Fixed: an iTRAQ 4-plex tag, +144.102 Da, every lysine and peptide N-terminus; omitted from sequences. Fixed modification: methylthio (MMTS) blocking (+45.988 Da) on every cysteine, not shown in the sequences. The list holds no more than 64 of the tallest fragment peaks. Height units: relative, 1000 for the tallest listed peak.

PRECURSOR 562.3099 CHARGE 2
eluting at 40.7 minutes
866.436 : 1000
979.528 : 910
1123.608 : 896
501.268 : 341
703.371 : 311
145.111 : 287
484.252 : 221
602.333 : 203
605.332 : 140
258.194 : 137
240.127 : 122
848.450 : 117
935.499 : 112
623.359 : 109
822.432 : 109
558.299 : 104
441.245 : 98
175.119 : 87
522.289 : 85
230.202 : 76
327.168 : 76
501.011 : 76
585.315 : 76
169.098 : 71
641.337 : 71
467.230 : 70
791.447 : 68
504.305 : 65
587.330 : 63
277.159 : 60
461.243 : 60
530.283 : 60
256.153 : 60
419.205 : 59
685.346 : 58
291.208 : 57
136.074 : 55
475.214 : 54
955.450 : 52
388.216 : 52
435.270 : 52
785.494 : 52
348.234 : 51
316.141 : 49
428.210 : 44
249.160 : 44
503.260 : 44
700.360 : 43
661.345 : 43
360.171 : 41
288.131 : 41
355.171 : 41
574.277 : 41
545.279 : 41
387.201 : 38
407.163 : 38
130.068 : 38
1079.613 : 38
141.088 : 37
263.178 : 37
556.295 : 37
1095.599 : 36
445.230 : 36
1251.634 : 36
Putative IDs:
#1 LYTTPAASR (secure, 99%)
Modified residues: only the fixed ones
Elemental formula: C47[13C]3H82N13[15N]O15
Mass error: -9.1 ppm
Matched intensity: 37%
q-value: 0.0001
Taxon: Acidithiobacillus ferrooxidans
Matched peaks: 136.07: imm(Y), 175.12: y1, 230.20: a1, 258.19: b1, 327.17: PAAS internal, 387.20: y4-NH3, 484.25: y5-NH3, 501.27: y5, 602.33: y6, 605.33: b4-H2O, 623.36: b4, 703.37: y7, 791.45: b6, 866.44: y8

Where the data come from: Species of origin: Acidithiobacillus ferrooxidans ATCC 53993. Sample conditions: strain: ATCC 53993; material: cells; itraq mix: control (114), adapted to 100 mM CdSO4 (115), 60 min shock in 75 mM CdSO4 (116). The digestion used trypsin. Instrument = TripleTOF 5600.